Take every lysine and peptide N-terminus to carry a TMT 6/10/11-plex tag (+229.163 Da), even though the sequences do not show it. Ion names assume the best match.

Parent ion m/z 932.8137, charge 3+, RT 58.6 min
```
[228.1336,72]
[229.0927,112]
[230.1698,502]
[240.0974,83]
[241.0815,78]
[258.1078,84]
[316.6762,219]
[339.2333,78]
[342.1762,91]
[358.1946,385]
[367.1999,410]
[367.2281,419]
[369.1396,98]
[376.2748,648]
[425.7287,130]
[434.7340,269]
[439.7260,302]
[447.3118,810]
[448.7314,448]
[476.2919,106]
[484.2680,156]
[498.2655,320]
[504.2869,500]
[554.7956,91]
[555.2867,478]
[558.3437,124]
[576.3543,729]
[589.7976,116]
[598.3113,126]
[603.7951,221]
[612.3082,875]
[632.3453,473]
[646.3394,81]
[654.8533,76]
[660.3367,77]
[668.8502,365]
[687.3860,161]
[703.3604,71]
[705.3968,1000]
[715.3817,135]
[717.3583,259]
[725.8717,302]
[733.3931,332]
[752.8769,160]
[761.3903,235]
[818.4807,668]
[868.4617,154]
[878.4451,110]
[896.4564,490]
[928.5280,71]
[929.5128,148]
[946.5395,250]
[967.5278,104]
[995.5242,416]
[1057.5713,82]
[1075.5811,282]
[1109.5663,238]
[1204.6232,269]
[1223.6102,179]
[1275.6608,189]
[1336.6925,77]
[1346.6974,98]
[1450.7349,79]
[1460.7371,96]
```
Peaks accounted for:
ion	m/z
y1	376.2748
y2	447.3118
y3	576.3543
y4	705.3968
y5	818.4807
y6	946.5395
y7	1075.5811
y8	1204.6232
y9	1275.6608
y10	1346.6974
y11	1460.7371
b1	367.2281
b2	504.2869
b3	632.3453
b3++	316.6762
b4	733.3931
b4++	367.1999
b5	896.4564
b5++	448.7314
b6	995.5242
b6++	498.2655
b7	1109.5663
b7++	555.2867
b8	1223.6102
b8++	612.3082
b9	1336.6925
b9++	668.8502
b10	1450.7349
b10++	725.8717
b11++	761.3903
y3-H2O	558.3437
y4-H2O	687.3860
y6-H2O	928.5280
y6-NH3	929.5128
y7-H2O	1057.5713
b4-H2O	715.3817
b4-H2O++	358.1946
b5-H2O	878.4451
b5-H2O++	439.7260
b8-NH3++	603.7951
b9-NH3++	660.3367
b10-NH3++	717.3583
b11-NH3++	752.8769
a1	339.2333
a2	476.2919
a5	868.4617
a6	967.5278
int. NL	228.1336
int. NN	229.0927
int. EQ-H2O	240.0974
int. EQ	258.1078
int. NNL	342.1762
whole tag	230.1698
Top candidate: HHQTYVNNLNAAEEQLEEAK
Estimated confidence: 99%
Protein's organism: Drosophila melanogaster

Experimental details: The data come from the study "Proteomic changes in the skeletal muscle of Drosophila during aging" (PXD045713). Derived from Drosophila melanogaster. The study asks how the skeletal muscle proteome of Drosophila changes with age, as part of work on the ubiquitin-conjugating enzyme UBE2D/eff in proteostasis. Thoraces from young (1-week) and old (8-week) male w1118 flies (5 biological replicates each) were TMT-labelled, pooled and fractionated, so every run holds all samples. Recorded for this sample: run type: fraction series; strain: w1118; material: thorax (skeletal muscle), male; mixed conditions: age 1 week and 8 weeks; fraction: 3. Protease: trypsin. Note that the data were acquired on Orbitrap Fusion with HCD fragmentation.